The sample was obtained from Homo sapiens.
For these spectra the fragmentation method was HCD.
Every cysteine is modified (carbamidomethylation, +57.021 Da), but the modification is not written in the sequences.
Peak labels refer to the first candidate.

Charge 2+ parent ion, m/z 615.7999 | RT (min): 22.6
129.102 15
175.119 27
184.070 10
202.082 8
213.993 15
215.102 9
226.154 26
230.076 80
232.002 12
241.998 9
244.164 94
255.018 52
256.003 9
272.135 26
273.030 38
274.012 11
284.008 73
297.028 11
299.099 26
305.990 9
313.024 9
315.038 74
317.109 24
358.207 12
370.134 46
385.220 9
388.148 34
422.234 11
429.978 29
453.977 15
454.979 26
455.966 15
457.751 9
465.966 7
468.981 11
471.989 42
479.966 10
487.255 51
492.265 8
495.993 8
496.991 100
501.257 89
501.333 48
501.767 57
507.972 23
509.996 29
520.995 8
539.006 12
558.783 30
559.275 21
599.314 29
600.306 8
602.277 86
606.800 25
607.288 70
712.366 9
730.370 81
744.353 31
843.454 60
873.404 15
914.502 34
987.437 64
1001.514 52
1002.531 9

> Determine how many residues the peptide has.
The peptide is 11 residues long.

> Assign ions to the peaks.
y2 = 244.164; y3 = 358.207; y4 = 487.255; y5 = 602.277; y6 = 730.370; y7 = 843.454; y7^2 = 422.234; y8 = 914.502; y8^2 = 457.751; y9 = 1001.514; y10^2 = 558.783; b2 = 230.076; b3 = 317.109; b4 = 388.148; b7 = 744.353; b8 = 873.404; b9 = 987.437; y1-H2O = 129.102; y2-H2O = 226.154; y6-H2O = 712.366; y9-H2O^2 = 492.265; b3-H2O = 299.099; b4-H2O = 370.134; a2 = 202.082; precursor-H2O^2 = 606.800; precursor-NH3^2 = 607.288

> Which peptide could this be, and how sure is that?
- NDSALKDENPK - 0.99

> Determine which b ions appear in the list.
b2, b3, b4, b7, b8 and b9.

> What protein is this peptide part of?
Isoamyl acetate-hydrolyzing esterase 1 homolog (IAH1, Q2TAA2), residues 89 to 99.